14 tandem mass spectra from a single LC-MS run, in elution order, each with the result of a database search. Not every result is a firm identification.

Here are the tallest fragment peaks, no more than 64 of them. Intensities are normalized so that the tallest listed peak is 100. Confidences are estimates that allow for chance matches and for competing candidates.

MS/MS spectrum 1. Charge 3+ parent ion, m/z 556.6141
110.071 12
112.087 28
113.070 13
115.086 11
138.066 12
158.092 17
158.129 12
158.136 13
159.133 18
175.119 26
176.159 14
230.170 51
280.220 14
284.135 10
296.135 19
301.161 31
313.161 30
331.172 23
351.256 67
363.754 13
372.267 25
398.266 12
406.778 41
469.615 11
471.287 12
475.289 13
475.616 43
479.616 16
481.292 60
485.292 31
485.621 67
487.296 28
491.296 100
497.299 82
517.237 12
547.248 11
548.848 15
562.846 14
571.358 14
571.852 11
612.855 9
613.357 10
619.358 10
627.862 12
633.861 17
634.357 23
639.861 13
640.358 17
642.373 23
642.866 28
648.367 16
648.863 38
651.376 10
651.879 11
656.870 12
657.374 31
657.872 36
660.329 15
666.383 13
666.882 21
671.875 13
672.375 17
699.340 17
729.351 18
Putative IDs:
1. (tmt)-K(tmt)RS(ph)ISESS(ph)R (prob. 50%)
2. (tmt)-K(tmt)RS(ph)ISES(ph)SR (prob. 35%)
These differ only in where the modification sits.
Measured neutral mass: 1666.820 Da
Peak identities, assuming the first:
y_1	175.12
b_2++	372.27
y_1-NH3	158.09
y_3-H3PO4	331.17
y_5-H3PO4	547.25
y_6-H3PO4	660.33
b_2-NH3++	363.75
b_3-H3PO4++	406.78
b_6-H3PO4++	571.36
imm R-NH3	112.09
tag ion	230.17

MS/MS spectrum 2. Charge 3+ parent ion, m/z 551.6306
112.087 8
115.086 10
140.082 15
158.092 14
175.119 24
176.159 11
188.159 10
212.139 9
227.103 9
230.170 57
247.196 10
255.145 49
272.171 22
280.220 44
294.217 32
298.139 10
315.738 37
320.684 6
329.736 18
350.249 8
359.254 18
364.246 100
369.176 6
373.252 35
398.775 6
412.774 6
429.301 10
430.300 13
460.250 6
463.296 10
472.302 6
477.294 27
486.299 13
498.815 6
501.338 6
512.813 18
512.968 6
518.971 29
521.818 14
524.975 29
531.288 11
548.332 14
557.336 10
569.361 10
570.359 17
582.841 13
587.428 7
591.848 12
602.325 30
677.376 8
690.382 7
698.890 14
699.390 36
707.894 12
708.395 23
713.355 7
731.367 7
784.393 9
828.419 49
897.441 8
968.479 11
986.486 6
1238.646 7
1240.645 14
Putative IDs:
1. (tmt)-K(tmt)AS(ph)PEAASTPR (prob. 99%)
Chemical formula: C62[13C]8H120N17[15N]2O24P
Explained intensity: 53%
Measured neutral mass: 1651.870 Da
Stretches of unproven order: S8-T9
Peak identities:
y_1	175.12
y_2	272.17
y_4	460.25
y_5	531.29
y_6	602.33
y_7	731.37
y_8	828.42
b_1	587.43
b_1++	294.22
b_2++	329.74
y_1-NH3	158.09
y_2-NH3	255.15
y_7-H2O	713.36
y_9-H3PO4	897.44
y_10-H3PO4	968.48
b_3-H3PO4++	364.25
b_4-H3PO4++	412.77
b_5-H3PO4++	477.29
b_6-H3PO4++	512.81
b_7-H3PO4++	548.33
b_8-H3PO4++	591.85
precursor-H3PO4+++	518.97
int. PE	227.10
int. PEA	298.14
int. PEAA	369.18
imm R-NH3	112.09
tag ion	230.17

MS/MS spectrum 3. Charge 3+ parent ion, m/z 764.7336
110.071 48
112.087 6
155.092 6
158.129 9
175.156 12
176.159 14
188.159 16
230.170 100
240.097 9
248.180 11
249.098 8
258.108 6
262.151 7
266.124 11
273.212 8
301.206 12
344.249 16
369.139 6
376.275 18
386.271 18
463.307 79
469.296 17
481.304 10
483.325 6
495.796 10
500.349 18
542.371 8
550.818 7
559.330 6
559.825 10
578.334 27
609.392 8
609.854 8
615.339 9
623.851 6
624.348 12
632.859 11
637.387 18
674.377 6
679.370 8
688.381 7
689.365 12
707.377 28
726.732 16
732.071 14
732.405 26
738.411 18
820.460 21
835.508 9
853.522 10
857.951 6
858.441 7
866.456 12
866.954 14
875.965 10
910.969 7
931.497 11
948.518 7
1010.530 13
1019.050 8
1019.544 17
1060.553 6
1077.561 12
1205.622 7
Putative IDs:
1. (tmt)-RRS(ph)LQHQEQLEDSK(tmt) (prob. 99%)
Chemical formula: C87[13C]8H161N28[15N]2O33P
Explained intensity: 52%
Measured neutral mass: 2291.179 Da
Stretches of unproven order: S3-H6
Peak identities:
y_1	376.28
y_2	463.31
y_3	578.33
y_4	707.38
y_5	820.46
y_6	948.52
y_7	1077.56
y_8	1205.62
b_1	386.27
b_2	542.37
y_4-H2O	689.37
y_6-NH3	931.50
b_7-H3PO4++	559.33
b_8-H3PO4++	623.85
b_12-H3PO4++	866.46
precursor-H3PO4+++	732.07
imm H	110.07
imm R-NH3	112.09
tag ion	230.17
precursor-H3PO4+++ M+1	732.41
b_12-H3PO4++ M+1	866.95

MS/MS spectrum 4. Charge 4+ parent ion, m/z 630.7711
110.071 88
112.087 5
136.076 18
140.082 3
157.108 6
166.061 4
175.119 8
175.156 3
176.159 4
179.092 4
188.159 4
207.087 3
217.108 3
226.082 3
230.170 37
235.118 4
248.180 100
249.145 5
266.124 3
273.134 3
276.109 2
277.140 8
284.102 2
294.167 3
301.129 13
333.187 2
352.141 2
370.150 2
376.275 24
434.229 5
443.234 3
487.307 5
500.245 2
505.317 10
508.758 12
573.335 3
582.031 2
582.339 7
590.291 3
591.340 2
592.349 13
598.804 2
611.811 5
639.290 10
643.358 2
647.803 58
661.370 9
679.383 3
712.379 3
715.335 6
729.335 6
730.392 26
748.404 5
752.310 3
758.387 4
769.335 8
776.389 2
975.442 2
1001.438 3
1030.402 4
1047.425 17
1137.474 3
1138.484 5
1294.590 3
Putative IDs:
1. (tmt)-RHQYSDYDY(ph)HS(ph)SSEK(tmt) (prob. 60%)
2. (tmt)-RHQYSDYDY(ph)HSS(ph)SEK(tmt) (prob. 30%)
These differ only in where the modification sits.
Measured neutral mass: 2519.055 Da
Peak identities, assuming the first:
y_1	376.28
y_2	505.32
y_3	592.35
y_4	679.38
b_6++	508.76
b_7++	590.29
b_8	1294.59
b_8++	647.80
y_2-H2O	487.31
y_4-H2O	661.37
y_5-H3PO4	748.40
y_6-H3PO4++	443.23
b_6-NH3++	500.25
b_8-NH3++	639.29
int. HQ	266.12
imm H	110.07
imm R-NH3	112.09
imm Y	136.08
tag ion	230.17

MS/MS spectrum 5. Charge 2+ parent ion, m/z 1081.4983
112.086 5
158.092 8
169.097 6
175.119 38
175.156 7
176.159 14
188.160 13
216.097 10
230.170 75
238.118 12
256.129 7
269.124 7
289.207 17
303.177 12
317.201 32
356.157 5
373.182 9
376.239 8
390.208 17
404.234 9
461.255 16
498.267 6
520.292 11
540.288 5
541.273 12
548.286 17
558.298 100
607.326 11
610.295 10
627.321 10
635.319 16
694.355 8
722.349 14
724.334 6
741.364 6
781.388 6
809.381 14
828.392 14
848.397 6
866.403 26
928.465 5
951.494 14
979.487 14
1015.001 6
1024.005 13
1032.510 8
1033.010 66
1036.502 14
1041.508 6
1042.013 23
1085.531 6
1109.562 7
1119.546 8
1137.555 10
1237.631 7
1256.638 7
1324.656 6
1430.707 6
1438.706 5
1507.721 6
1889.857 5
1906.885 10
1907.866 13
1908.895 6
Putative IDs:
1. (tmt)-SSGSSSSGLGTVSNS(ph)PASQR (prob. 99%)
Chemical formula: C79[13C]4H142N26[15N]O38P
Explained intensity: 71%
Measured neutral mass: 2160.982 Da
Stretches of unproven order: V12-S15, P16-A17
Peak identities:
y_1	175.12
y_2	303.18
y_3	390.21
y_5	558.30
b_1	317.20
b_2	404.23
b_3	461.26
b_4	548.29
b_5	635.32
b_6	722.35
b_7	809.38
b_8	866.40
b_9	979.49
b_10	1036.50
b_11	1137.56
y_1-NH3	158.09
y_3-NH3	373.18
y_5-H2O	540.29
y_5-NH3	541.27
y_6-H3PO4	627.32
y_7-H3PO4	741.36
y_8-H3PO4	828.39
y_11-H3PO4	1085.53
b_8-H2O	848.40
b_11-H2O	1119.55
a_1	289.21
a_2	376.24
a_4	520.29
a_5	607.33
a_6	694.36
a_7	781.39
a_9	951.49
a_11	1109.56
precursor-H3PO4++	1032.51
int. PA	169.10
int. SQ	216.10
int. PAS-H2O	238.12
int. PAS	256.13
imm R-NH3	112.09
tag ion	230.17

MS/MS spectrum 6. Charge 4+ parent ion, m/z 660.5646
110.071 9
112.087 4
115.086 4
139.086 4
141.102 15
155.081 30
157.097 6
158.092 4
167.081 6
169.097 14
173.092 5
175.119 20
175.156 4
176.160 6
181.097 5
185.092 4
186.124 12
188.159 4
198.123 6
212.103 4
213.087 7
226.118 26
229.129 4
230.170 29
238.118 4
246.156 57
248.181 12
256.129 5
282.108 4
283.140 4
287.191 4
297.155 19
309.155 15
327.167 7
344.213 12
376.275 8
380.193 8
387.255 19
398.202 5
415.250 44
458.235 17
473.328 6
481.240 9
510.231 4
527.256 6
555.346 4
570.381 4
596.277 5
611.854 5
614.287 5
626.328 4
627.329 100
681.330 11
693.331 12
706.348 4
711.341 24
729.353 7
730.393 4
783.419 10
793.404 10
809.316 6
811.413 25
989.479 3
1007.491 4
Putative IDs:
1. (tmt)-GGAPDPSPGATATPGAPAQPSS(ph)PDAR (prob. 95%)
Chemical formula: C105[13C]4H173N31[15N]O42P
Explained intensity: 77%
Measured neutral mass: 2638.229 Da
Stretches of unproven order: P4-D5, P6-S7, P8-Q19, P20-S22
Peak identities:
y_1	175.12
y_2	246.16
y_3++	181.10
y_4	458.24
y_7	809.32
b_1	287.19
b_2	344.21
b_3	415.25
b_5	627.33
b_7	811.41
y_1-NH3	158.09
y_2-NH3	229.13
y_5-H3PO4	527.26
y_6-H3PO4	614.29
y_7-H3PO4	711.34
y_10-H3PO4	1007.49
b_7-H2O	793.40
a_3	387.26
a_7	783.42
int. AP-CO	141.10
int. PG	155.08
int. PS-CO	157.10
int. PS-H2O	167.08
int. AP	169.10
int. AT	173.09
int. PS	185.09
int. QP-CO	198.12
int. PD	213.09
int. QP	226.12
int. TPG-H2O	238.12
int. TPG	256.13
int. PAQ	297.16
int. PGAT	327.17
int. PGATA	398.20
int. PAQPS	481.24
imm R-NH3	112.09
tag ion	230.17

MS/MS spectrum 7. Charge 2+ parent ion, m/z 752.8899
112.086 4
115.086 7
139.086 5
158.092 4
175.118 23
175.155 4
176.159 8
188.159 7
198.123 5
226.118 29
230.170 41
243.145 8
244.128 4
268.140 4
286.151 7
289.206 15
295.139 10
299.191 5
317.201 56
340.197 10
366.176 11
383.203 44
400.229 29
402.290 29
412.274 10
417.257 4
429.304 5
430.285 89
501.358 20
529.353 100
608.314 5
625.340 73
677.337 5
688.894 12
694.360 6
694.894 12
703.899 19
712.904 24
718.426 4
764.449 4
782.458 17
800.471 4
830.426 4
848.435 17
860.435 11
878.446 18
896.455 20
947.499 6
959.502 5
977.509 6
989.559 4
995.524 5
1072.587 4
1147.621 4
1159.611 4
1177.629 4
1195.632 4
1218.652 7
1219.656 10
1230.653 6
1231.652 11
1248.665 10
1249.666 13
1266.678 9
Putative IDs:
1. (tmt)-SIVPSS(ph)PQPQR (prob. 95%)
Chemical formula: C59[13C]4H107N17[15N]O22P
Explained intensity: 66%
Measured neutral mass: 1503.765 Da
Stretches of unproven order: P4-S6, P7-Q8, P9-Q10
Peak identities:
y_1	175.12
y_3	400.23
y_5	625.34
b_1	317.20
b_2	430.29
b_3	529.35
y_1-NH3	158.09
y_2-NH3	286.15
y_3-NH3	383.20
y_5-NH3	608.31
y_6-H3PO4	694.36
y_8-H3PO4	878.45
b_2-H2O	412.27
b_6-H3PO4	782.46
a_1	289.21
a_2	402.29
a_3	501.36
precursor-H3PO4++	703.90
int. PQ-CO	198.12
int. PQ	226.12
imm R-NH3	112.09
tag ion	230.17

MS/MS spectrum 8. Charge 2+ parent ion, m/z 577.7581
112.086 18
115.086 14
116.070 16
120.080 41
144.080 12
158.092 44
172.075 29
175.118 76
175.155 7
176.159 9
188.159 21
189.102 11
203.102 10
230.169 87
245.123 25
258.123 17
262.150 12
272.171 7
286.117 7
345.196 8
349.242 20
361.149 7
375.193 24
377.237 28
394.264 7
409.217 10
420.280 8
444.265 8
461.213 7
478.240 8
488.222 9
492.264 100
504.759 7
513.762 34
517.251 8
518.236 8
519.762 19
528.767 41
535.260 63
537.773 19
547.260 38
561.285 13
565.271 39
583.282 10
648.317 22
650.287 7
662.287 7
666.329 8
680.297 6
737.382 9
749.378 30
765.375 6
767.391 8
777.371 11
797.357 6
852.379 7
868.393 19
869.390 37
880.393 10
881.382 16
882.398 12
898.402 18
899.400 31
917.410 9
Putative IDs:
1. (tmt)-FDSS(ph)FSR (prob. 65%)
2. (tmt)-FDS(ph)SFSR (prob. 30%)
These differ only in where the modification sits.
Measured neutral mass: 1153.502 Da
Peak identities, assuming the first:
y_1	175.12
y_2	262.15
y_3	409.22
b_1	377.24
b_2	492.26
y_1-NH3	158.09
y_2-NH3	245.12
y_4-H3PO4	478.24
y_5-H3PO4	565.27
y_6-H3PO4	680.30
b_3-H2O	561.29
b_4-H3PO4	648.32
a_1	349.24
precursor-H3PO4++	528.77
imm R-NH3	112.09
imm F	120.08
tag ion	230.17

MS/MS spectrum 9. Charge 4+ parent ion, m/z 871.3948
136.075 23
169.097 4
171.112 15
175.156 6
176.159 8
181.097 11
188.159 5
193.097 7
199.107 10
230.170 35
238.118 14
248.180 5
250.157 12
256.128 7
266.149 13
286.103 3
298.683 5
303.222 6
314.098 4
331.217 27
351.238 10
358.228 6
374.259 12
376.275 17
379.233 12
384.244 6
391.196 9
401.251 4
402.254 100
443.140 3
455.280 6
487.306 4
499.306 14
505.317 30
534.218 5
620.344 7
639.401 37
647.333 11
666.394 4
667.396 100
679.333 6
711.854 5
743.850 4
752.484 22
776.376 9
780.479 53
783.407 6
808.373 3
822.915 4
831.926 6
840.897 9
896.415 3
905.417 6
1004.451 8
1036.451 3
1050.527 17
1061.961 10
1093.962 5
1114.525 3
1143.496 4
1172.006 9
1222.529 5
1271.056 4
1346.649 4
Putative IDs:
1. (tmt)-TAPPALPTGYDS(ph)EEEEESRPM(ox)SYDEK(tmt) (prob. 90%)
Chemical formula: C140[13C]8H227N32[15N]2O58PS
Explained intensity: 80%
Measured neutral mass: 3481.550 Da
Stretches of unproven order: P4-A5, P7-E15, S18-R19, P20-S22
Peak identities:
y_1	376.28
y_2	505.32
y_3	620.34
y_4	783.41
y_7	1114.53
y_9++	679.33
y_10++	743.85
y_11++	808.37
b_1	331.22
b_2	402.25
b_3	499.31
b_5	667.40
b_6	780.48
y_2-H2O	487.31
y_7-CH4SO	1050.53
y_9-CH4SO++	647.33
y_10-CH4SO++	711.85
y_11-CH4SO++	776.38
y_15-H3PO4++	1036.45
y_16-H3PO4++	1093.96
b_2-H2O	384.24
a_1	303.22
a_2	374.26
a_5	639.40
a_6	752.48
int. AP	169.10
int. PT-CO	171.11
int. PT-H2O	181.10
int. PT	199.11
int. PTG-H2O	238.12
int. PTG	256.13
int. APP	266.15
int. PPAL	379.23
int. PTGYD	534.22
imm Y	136.08
tag ion	230.17

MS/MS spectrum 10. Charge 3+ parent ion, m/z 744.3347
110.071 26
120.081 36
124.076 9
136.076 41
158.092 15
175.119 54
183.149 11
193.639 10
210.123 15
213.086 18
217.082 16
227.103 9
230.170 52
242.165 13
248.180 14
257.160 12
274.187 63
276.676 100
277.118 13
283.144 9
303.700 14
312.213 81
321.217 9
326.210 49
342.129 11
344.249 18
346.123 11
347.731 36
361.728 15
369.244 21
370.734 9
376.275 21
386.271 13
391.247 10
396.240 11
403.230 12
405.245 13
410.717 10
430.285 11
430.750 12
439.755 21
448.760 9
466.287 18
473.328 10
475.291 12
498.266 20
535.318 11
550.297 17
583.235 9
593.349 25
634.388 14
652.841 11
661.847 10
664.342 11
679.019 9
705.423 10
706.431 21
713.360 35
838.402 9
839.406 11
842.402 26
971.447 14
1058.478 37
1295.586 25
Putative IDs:
1. (tmt)-RPS(ph)VASS(ph)VSEEYFEVR (prob. 75%)
2. (tmt)-RPS(ph)VASSVS(ph)EEYFEVR (prob. 15%)
3. (tmt)-RPS(ph)VAS(ph)SVSEEYFEVR (prob. 5%)
These differ only in where the modification sits.
Measured neutral mass: 2229.982 Da
Peak identities, assuming the first:
y_1	175.12
y_2	274.19
y_3	403.23
y_4	550.30
y_5	713.36
y_6	842.40
y_7	971.45
y_8	1058.48
b_1	386.27
b_1++	193.64
b_2++	242.17
b_5++	410.72
y_1-NH3	158.09
y_2-NH3	257.16
b_3-H3PO4++	276.68
b_4-H3PO4++	326.21
b_5-H3PO4++	361.73
b_6-H3PO4++	405.25
int. SE	217.08
int. FE	277.12
int. SEE	346.12
imm F	120.08
imm Y	136.08
tag ion	230.17

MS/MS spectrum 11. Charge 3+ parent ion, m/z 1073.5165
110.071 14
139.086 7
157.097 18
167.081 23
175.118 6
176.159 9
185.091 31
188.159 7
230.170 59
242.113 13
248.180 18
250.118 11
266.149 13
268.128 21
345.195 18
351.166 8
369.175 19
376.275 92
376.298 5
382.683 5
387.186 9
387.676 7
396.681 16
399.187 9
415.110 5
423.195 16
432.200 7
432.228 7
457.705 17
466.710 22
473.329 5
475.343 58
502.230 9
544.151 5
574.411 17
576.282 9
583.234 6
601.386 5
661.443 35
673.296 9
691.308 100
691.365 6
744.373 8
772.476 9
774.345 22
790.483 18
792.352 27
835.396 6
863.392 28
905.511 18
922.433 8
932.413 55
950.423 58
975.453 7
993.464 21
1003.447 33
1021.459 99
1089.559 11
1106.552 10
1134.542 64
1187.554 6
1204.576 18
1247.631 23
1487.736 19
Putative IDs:
1. (tmt)-DSGSDTASAIIPSTTPSVDS(ph)DDESVVK(tmt) (prob. 98%)
Chemical formula: C125[13C]8H219N30[15N]2O57P
Explained intensity: 78%
Measured neutral mass: 3217.528 Da
Stretches of unproven order: G3-S4, P12-D21
Peak identities:
y_1	376.28
y_2	475.34
y_3	574.41
y_4	661.44
y_5	790.48
y_6	905.51
b_1	345.20
b_2	432.23
b_4	576.28
b_5	691.31
b_6	792.35
b_7	863.39
b_8	950.42
b_9	1021.46
b_10	1134.54
b_11	1247.63
y_5-H2O	772.48
y_8-H3PO4	1089.56
y_9-H3PO4	1204.58
y_12-H3PO4	1487.74
y_12-H3PO4++	744.37
b_5-H2O	673.30
b_6-H2O	774.35
b_8-H2O	932.41
b_9-H2O	1003.45
a_7	835.40
a_8	922.43
a_9	993.46
a_10	1106.55
int. PS-CO	157.10
int. PS-H2O	167.08
int. PS	185.09
int. PSTT	387.19
int. PSVD	399.19
tag ion	230.17

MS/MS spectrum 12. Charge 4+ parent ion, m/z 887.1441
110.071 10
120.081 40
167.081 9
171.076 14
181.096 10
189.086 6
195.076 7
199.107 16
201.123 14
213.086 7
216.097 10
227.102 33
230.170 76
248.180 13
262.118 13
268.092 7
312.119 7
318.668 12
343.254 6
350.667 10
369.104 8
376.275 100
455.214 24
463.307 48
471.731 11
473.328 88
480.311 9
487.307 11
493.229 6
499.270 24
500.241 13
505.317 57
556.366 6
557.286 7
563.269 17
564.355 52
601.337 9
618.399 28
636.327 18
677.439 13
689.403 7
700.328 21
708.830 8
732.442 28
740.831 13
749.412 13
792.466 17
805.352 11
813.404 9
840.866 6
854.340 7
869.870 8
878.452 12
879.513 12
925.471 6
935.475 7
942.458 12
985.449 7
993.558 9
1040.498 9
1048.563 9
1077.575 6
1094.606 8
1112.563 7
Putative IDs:
1. (tmt)-M(ox)ADHLEGLS(ph)S(ph)DDEETSTDITNFNLEK(tmt) (prob. 55%)
2. (tmt)-M(ox)ADHLEGLSS(ph)DDEETS(ph)TDITNFNLEK(tmt) (prob. 5%)
These differ only in where the modification sits.
Measured neutral mass: 3544.547 Da
Peak identities, assuming the first:
y_1	376.28
y_2	505.32
y_3	618.40
y_4	732.44
y_5	879.51
y_6	993.56
y_7	1094.61
y_14++	935.48
b_3	563.27
b_4	700.33
b_4++	350.67
b_5	813.40
b_6	942.46
b_6++	471.73
b_7++	500.24
b_8	1112.56
y_2-H2O	487.31
y_7-NH3	1077.58
b_3-CH4SO	499.27
b_4-CH4SO	636.33
b_5-CH4SO	749.41
b_6-CH4SO	878.45
b_8-CH4SO	1048.56
b_13-H3PO4++	854.34
imm H	110.07
imm F	120.08
tag ion	230.17

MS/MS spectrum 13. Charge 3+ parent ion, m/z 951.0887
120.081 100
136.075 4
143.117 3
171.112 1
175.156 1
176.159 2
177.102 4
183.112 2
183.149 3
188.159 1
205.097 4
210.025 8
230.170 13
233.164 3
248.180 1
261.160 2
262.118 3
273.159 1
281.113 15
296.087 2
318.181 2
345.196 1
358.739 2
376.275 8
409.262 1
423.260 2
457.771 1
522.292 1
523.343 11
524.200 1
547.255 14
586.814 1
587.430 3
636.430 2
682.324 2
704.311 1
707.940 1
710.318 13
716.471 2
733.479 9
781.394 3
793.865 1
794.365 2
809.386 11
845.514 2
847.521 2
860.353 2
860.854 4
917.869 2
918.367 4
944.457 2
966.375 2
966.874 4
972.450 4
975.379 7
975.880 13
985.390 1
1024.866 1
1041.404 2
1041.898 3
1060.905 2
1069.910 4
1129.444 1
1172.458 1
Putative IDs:
1. (tmt)-DSDYVYPS(ph)LES(ph)DEDNPIFK(tmt) (prob. 95%)
Chemical formula: C115[13C]8H183N23[15N]2O48P2
Explained intensity: 61%
Measured neutral mass: 2850.244 Da
Stretches of unproven order: S2-D3, P7-D14
Peak identities:
y_1	376.28
y_2	523.34
y_3	636.43
y_4	733.48
y_5	847.52
b_1	345.20
b_3	547.26
b_4	710.32
b_5	809.39
b_6	972.45
a_4	682.32
a_5	781.39
a_6	944.46
int. IF-CO	233.16
int. IF	261.16
imm F	120.08
imm Y	136.08
tag ion	230.17

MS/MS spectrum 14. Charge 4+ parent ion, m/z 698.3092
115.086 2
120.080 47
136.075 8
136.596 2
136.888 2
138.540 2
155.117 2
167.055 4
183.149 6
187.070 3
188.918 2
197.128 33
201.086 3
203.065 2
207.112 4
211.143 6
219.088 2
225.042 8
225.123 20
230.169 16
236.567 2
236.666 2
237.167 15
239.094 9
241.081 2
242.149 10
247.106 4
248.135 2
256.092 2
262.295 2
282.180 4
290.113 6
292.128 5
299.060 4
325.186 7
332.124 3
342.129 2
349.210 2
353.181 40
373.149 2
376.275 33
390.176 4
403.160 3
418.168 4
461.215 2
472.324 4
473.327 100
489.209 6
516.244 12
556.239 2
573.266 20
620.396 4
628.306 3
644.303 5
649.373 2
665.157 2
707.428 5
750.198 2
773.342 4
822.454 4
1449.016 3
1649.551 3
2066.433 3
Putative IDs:
1. (ac)-S(ph)LQYGAEET(ph)PLAGSYGAADSFPK(tmt) (prob. 70%)
2. (ac)-S(ph)LQYGAEETPLAGS(ph)YGAADSFPK(tmt) (prob. 15%)
3. (ac)-S(ph)LQYGAEETPLAGSY(ph)GAADSFPK(tmt) (prob. 10%)
These differ only in where the modification sits.
Measured neutral mass: 2789.208 Da
Peak identities, assuming the first:
y_1	376.28
y_2	473.33
y_2++	237.17
y_3	620.40
y_4	707.43
y_5	822.45
b_2-H3PO4	225.12
b_3-H3PO4	353.18
b_4-H3PO4	516.24
b_5-H3PO4	573.27
b_6-H3PO4	644.30
b_7-H3PO4	773.34
int. PL-CO	183.15
int. AD	187.07
int. AE	201.09
int. DS	203.07
int. PL	211.14
int. LQ	242.15
int. PLA	282.18
int. QY	292.13
imm F	120.08
imm Y	136.08
tag ion	230.17

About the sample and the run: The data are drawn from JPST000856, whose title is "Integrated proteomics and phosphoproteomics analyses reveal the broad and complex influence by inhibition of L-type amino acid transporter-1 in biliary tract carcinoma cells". The specimen is from Homo sapiens. Recorded for this sample: strain: KKU-213; material: biliary tract cancer cells; extract: IMAC phosphopeptide enrichment. Proteins were digested with trypsin. The mass spectrometer used for acquisition was Q Exactive.